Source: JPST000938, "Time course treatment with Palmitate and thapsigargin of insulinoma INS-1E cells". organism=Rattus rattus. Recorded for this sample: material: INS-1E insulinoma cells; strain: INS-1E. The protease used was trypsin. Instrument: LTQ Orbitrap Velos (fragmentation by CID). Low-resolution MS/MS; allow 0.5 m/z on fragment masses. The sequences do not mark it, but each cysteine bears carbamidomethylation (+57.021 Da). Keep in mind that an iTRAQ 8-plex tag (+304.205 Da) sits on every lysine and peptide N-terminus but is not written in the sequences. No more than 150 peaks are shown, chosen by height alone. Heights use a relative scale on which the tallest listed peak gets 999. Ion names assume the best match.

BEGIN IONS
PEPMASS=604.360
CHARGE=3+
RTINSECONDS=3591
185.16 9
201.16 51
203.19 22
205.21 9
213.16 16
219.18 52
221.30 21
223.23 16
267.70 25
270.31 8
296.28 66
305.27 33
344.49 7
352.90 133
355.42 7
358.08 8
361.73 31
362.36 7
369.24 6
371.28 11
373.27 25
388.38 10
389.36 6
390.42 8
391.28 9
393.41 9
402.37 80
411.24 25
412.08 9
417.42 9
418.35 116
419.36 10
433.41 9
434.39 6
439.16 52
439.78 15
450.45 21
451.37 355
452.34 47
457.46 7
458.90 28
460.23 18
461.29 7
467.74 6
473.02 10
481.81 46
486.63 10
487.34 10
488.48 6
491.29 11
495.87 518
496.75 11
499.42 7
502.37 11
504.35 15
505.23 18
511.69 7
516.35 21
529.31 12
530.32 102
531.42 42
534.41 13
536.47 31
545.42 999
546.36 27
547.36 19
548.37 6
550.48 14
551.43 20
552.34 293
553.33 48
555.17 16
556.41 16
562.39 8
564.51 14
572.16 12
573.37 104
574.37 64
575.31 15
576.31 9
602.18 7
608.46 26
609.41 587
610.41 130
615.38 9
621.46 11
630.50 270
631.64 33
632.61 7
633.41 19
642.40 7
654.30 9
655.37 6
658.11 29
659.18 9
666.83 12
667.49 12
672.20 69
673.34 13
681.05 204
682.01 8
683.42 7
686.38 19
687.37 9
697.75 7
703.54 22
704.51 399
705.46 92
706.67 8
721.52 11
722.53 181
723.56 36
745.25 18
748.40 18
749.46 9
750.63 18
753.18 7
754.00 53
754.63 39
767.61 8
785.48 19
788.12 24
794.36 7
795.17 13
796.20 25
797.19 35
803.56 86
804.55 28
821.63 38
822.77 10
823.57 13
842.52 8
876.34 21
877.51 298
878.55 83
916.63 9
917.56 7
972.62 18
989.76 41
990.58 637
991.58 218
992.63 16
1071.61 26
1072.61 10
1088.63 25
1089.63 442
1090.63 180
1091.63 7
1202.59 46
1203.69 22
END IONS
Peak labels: 451.37 is y1, 552.34 is y2, 609.41 is y3, 305.27 is y3^2, 722.53 is y4, 821.63 is y5, 411.24 is y5^2, 418.35 is b1, 877.51 is b5, 990.58 is b6, 495.87 is b6^2, 1089.63 is b7, 545.42 is b7^2, 1202.59 is b8, 630.50 is b9^2, 681.05 is b10^2, 704.51 is y4-H2O, 803.56 is y5-H2O, 402.37 is y5-H2O^2, 458.90 is y6-H2O^2, 1071.61 is b7-H2O, 536.47 is b7-H2O^2, 419.36 is b1 isotope, 452.34 is y1 isotope, 553.33 is y2 isotope, 610.41 is y3 isotope, 723.56 is y4 isotope, 822.77 is y5 isotope, 878.55 is b5 isotope, 991.58 is b6 isotope, 1072.61 is b7-H2O isotope, 1090.63 is b7 isotope, 1203.69 is b8 isotope
Sequence: LSQDEIVLGTK - 0.99
Chemical formula: C66[13C]14H139N19[15N]2O25 | Calculated monoisotopic mass: 1810.0661 Da | Share of listed intensity explained: 73% | Cleavages seen: 7 of 10 | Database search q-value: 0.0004 | Stretches of unproven order: S2-E5